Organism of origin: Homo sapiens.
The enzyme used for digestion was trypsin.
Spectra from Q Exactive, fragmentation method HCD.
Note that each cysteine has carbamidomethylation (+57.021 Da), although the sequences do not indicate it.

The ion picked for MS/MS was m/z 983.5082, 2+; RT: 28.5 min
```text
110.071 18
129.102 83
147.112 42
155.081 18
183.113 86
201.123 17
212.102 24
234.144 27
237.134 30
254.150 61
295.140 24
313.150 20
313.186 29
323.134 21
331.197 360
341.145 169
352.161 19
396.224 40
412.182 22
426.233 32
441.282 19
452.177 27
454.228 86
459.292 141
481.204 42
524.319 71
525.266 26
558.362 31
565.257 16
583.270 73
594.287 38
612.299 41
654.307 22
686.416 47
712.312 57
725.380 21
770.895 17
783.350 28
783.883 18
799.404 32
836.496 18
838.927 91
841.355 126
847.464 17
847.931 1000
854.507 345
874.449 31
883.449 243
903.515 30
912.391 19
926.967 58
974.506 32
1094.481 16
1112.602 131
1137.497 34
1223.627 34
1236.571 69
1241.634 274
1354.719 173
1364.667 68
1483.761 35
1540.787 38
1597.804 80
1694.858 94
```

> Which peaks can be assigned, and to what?
ion	m/z
y1	147.112
y2	234.144
y3	331.197
y4	459.292
y5	558.362
y7	686.416
y9	854.507
y11	1112.602
y12	1241.634
y13	1354.719
y14	1483.761
y15	1540.787
y15++	770.895
y16	1597.804
y16++	799.404
y17	1694.858
y17++	847.931
y18++	883.449
y19++	926.967
b2	201.123
b5	426.233
b7	612.299
b8	725.380
y1-H2O	129.102
y3-H2O	313.186
y4-H2O	441.282
y9-H2O	836.496
y12-H2O	1223.627
y17-H2O++	838.927
y18-H2O++	874.449
b2-H2O	183.113
b3-H2O	254.150
b7-H2O	594.287
precursor-H2O++	974.506
internal-PG	155.081
internal-PGG	212.102
internal-SAPG	313.150
internal-PGGE	341.145
internal-PAGAV	396.224
internal-PGGEI	454.228
internal-PAGAVK	524.319
internal-PGGEIE	583.270

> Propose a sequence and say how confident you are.
ISAPGGEIEEEPAGAVKPSK
Conf.: 99%
Alternatives: -

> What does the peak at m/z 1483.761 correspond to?
That's y14 at m/z 1483.761, in other words the last 14 residues (EIEEEPAGAVKPSK), charge 1+.

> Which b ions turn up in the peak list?
b2, b5, b7 and b8.

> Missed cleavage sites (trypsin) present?
Zero.

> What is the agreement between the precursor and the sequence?
m/z calculated: 983.5100. Resulting error: -1.8 ppm.